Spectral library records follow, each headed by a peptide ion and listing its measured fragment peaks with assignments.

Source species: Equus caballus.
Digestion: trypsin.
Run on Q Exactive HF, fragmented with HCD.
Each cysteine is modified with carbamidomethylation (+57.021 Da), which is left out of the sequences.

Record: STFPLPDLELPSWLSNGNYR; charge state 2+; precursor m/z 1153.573
  120.081   1709 "F immonium"
  129.103   212
  132.612   341
  132.624   139
  132.724   147
  159.091   219 "W immonium"
  171.076   276 "b2-H2O"
  175.119   399 "y1"
  183.149   2303 "int PL-CO"
  185.092   305 "int PS"
  189.087   193 "b2"
  195.643   147
  197.128   179
  211.144   1251 "int PL"
  213.086   975 "int PD"
  217.133   257 "int FP-CO"
  230.114   146
  243.135   289 "int LE"
  245.128   585 "int FP"
  262.155   166
  268.129   190
  274.121   189 "int SW"
  280.165   191 "int LPS-H2O"
  286.140   165
  298.176   304 "int LPS"
  301.450   266
  318.145   1635 "b3-H2O"
  318.183   146
  326.171   1215 "int LPD"
  330.145   516
  330.219   169
  336.155   415 "b3"
  338.182   202 "y2"
  356.219   235 "int LEL"
  358.212   490 "int FPL"
  371.171   164 "int PSW"
  372.154   455
  374.173   143
  381.211   151
  386.207   294
  404.218   334
  405.214   295 "a4"
  408.473   175
  409.209   306
  415.196   679 "b4-H2O"
  423.224   637 "int PLPD"
  427.222   320
  433.208   1525 "b4"
  437.202   450
  455.213   2471 "int PDLE"
  455.281   167
  471.246   151 "int DLEL"
  508.317   170
  509.242   359 "y4"
  510.262   144
  518.297   406 "a5"
  528.282   244 "b5-H2O"
  536.308   323 "int PLPDL"
  540.303   771
  542.241   169
  546.292   219 "b5"
  568.297   1766 "int PDLEL"
  597.294   141 "y10++"
  623.285   358 "y5"
  637.352   230
  665.353   938 "int PLPDLE"
  681.377   155
  710.320   1465 "y6"
  750.438   302
  778.435   627
  823.407   1008 "y7"
  880.930   765 "y15++"
  881.946   173
  925.495   138
  938.468   179
  964.467   143
  982.484   143 "b9-H2O"
  986.005   169 "y17++"
  1000.501   155 "b9"
  1009.478   533 "y8"
  1010.501   245
  1059.529   241 "y18++"
  1096.510   481 "y9"
  1175.559   339 "y10-H2O"
  1176.553   476 "y10-NH3"
  1193.568   10000 "y10"
  1289.629   169 "y11-NH3"
  1290.615   139
  1306.651   2423 "y11"
  1417.692   173 "y12-H2O"
  1418.673   179 "y12-NH3"
  1435.696   1224 "y12"
  1548.779   923 "y13"
  1663.798   232 "y14"
  1743.805   155 "y15-NH3"
  1760.863   2883 "y15"
  1762.821   727
  1874.930   179
  1970.983   160 "y17"
  1971.992   236 "y17 iso1"
Probability: 99%

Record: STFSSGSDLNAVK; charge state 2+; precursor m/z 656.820
  101.071   1049
  110.071   6133
  116.071   1477
  120.081   10000 "F immonium"
  129.102   5840 "y1-H2O"
  130.086   1450 "y1-NH3"
  136.076   2188
  141.066   625
  141.102   2152
  143.082   1168
  143.118   2150
  144.076   1039
  147.113   2153 "y1"
  158.092   1093
  159.076   1063
  161.092   1484 "a2"
  167.093   5996
  169.097   691
  169.133   1028
  171.076   1334 "b2-H2O"
  175.119   4709
  177.102   669
  183.149   1316
  186.124   2164
  187.109   763
  187.144   1616
  189.086   1802 "b2"
  193.097   1595
  197.129   862
  200.140   923
  201.124   1176
  204.134   1344
  207.113   1432
  211.143   999
  212.102   1154
  213.086   1236
  215.138   1122
  216.097   691
  221.126   640
  223.155   1104
  228.134   962
  230.114   704
  231.125   1958
  235.107   1084
  240.135   715
  243.145   1459
  251.150   1282
  256.129   1096
  258.145   651
  266.160   668
  288.146   1218
  288.664   962
  291.167   764
  308.170   767
  318.145   2277 "b3-H2O"
  389.252   1073
  431.262   1091 "y4"
  453.213   702
  453.715   1004
  518.296   861
  544.348   1030 "y5"
  613.998   757
  614.329   859
  617.358   2737
  617.832   811
  620.305   656
  647.846   662
  648.343   663
  659.380   899 "y6"
  699.382   632
  725.396   1237
  730.452   1226
  734.376   803
  746.408   748 "y7"
  792.434   820
  803.424   2102 "y8"
  827.498   9395
  848.406   939
  849.404   1674
  850.389   738
  851.953   620
  872.441   632 "y9-H2O"
  876.424   782
  884.495   677
  890.457   3301 "y9"
  906.432   650
  929.464   674
  947.488   667
  948.477   779
  958.493   3145
  964.556   895
  969.515   637
  977.488   3782 "y10"
  978.479   1486
  1004.516   1061
  1021.587   1040
  1041.612   868
  1042.597   631
  1124.557   1135 "y11"
  1233.646   621
Probability: 99%

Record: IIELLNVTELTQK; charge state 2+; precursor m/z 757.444
  101.071   1655 "Q immonium"
  110.071   1887
  120.081   6172
  129.102   9277 "y1-H2O"
  129.112   878
  130.086   1193 "y1-NH3"
  133.043   858
  136.076   3999
  141.102   930
  143.118   4312
  144.076   2474
  147.112   2542 "y1"
  158.093   1246
  159.076   3069
  159.092   2030
  167.093   1225
  169.097   967
  169.134   1472
  171.113   952
  173.128   1499
  175.119   4402
  183.149   2581
  186.124   1208
  187.107   908
  187.144   8472
  197.129   1261
  199.180   10000 "a2"
  200.139   3047
  201.123   2932
  204.134   1943
  211.144   1213
  212.102   844
  214.119   812
  215.139   6484
  227.175   6562 "b2"
  228.135   1820
  230.150   855
  232.141   850
  233.165   841
  242.149   869
  243.133   2571
  244.166   825
  254.149   873
  257.160   2524 "y2-H2O"
  258.145   1694 "y2-NH3"
  261.156   840
  282.147   837
  285.156   1085
  294.126   3423
  301.188   1141
  301.454   933
  322.120   1083
  356.218   7271 "b3"
  376.222   2139 "y3"
  408.390   792
  441.308   1075 "a4"
  469.302   1871 "b4"
  489.302   1748 "y4"
  557.293   1083
  579.283   805
  618.346   1175 "y5"
  629.340   858
  654.323   873
  658.341   911
  670.362   853
  708.331   2693
  719.395   4351 "y6"
  736.362   1076
  746.386   1793
  801.433   840 "y7-NH3"
  818.459   1931 "y7"
  823.352   3362
  837.449   1124
  903.474   976
  930.440   1027
  932.503   5083 "y8"
  936.434   3186
  937.452   1059
  941.566   796
  950.524   1704
  1004.590   979
  1028.558   812 "y9-NH3"
  1034.536   989
  1045.585   3088 "y9"
  1078.510   1501
  1079.499   852
  1099.495   2042
  1102.532   801
  1146.509   1702
  1158.647   1659
  1186.533   5000
  1191.604   1440
  1192.587   1259
  1228.548   1255
  1259.607   834
  1271.659   859
  1287.716   3037 "y11"
  1288.700   1307
  1299.618   2559
  1356.625   999
Probability: 99%

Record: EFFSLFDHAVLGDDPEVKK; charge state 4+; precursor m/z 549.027
  102.055   410 "a1"
  103.055   344
  110.071   776 "H immonium"
  120.081   10000 "F immonium"
  129.102   2122 "y1-H2O"
  130.066   247
  130.086   348 "y1-NH3"
  136.076   528
  143.118   487 "int AV-CO"
  144.078   230
  147.113   759 "y1"
  159.092   541
  162.092   363
  171.113   304 "int AV"
  173.056   238 "int GD"
  173.128   2344 "int SL-CO"
  175.119   491
  183.150   263
  186.091   399
  193.098   641
  199.180   1610
  201.124   443 "int SL"
  204.134   251
  207.113   905 "int FS-CO"
  209.104   282 "int HA"
  217.098   510 "int FS-H2O"
  227.103   880 "int PE"
  227.175   1251
  228.174   572
  231.113   2421
  231.138   227
  235.108   734 "int FS"
  243.135   331
  249.124   2122 "a2"
  253.094   273 "int DH"
  257.161   259
  257.197   257 "y2-H2O"
  259.107   368 "b2-H2O"
  261.160   229 "int LF"
  275.208   846 "y2"
  277.119   376 "b2"
  291.681   687 "y5-H2O++"
  300.690   1715 "y5++"
  301.432   533
  306.181   568
  310.213   226
  324.129   393 "int DHA"
  326.171   633 "int PEV"
  330.180   240
  358.205   244 "y6++"
  371.701   219
  374.277   606 "y3"
  400.161   492 "int FDH"
  406.176   223 "b3-H2O"
  408.288   235
  408.361   251
  423.199   281 "int DHAV"
  423.296   217
  424.302   218
  430.302   213
  454.269   293 "int PEVK"
  471.198   690 "int FDHA"
  475.200   468
  493.208   217 "b4-H2O"
  503.321   488 "y4"
  515.221   249
  563.332   217
  570.265   892
  571.279   699
  584.286   411
  600.270   328
  600.372   3381 "y5"
  613.245   281
  628.305   334
  653.305   253
  654.349   319 "y12++"
  671.315   729
  683.352   853
  708.321   322
  715.395   397 "y6"
  739.504   684
  740.511   1296
  741.500   243
  763.443   789
  770.382   959
  785.407   290 "y14++"
  785.902   337
  818.378   218
  830.428   297 "y7"
  868.533   214
  869.562   803
  883.472   263
  885.469   242 "y16++"
  887.444   1343 "y8"
  917.449   320
  970.414   288
  1000.533   677 "y9"
  1083.515   281
  1099.590   384 "y10"
  1170.592   327
Probability: 99%